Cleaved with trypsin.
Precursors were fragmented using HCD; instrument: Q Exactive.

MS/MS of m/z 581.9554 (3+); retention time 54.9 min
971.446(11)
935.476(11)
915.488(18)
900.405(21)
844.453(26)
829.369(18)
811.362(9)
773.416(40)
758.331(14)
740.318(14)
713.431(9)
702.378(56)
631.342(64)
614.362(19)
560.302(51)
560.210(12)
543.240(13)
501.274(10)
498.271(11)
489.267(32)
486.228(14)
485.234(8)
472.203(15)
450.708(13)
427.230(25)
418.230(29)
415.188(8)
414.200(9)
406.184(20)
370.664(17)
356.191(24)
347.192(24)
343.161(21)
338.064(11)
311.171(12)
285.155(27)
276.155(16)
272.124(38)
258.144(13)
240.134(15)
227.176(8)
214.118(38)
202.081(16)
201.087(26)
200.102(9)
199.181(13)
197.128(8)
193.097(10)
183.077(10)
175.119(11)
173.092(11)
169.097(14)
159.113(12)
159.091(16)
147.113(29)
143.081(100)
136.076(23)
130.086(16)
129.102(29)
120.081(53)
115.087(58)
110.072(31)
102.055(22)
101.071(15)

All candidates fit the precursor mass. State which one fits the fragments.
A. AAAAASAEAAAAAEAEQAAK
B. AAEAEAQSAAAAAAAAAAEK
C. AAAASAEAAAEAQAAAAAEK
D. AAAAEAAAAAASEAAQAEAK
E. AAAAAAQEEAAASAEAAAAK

Candidate B. b and y ions matched to peaks: 5 for A, 20 for B, 10 for C, 8 for D and 8 for E.

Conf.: 99%
Annotated peaks:
b2	143.081
y7	631.342
a2	115.087
y8	702.378
y6	560.302
y9	773.416
b3	272.124
int. AAA	214.118
y5	489.267
y4	418.230
y1	147.113
y1-H2O	129.102
int. AAAA	285.155
y10	844.453
int. AE	201.087
y3	347.192
E immonium	102.055
b4	343.161
b10	900.405
b9	829.369
y11	915.488
y1-NH3	130.086
y2	276.155
b5	472.203
Q immonium	101.071
b8	758.331
b8-H2O	740.318
y2-H2O	258.144
b6	543.240
int. AE-CO	173.092
b11	971.446
int. AE-H2O	183.077
int. AQ	200.102
b9-H2O	811.362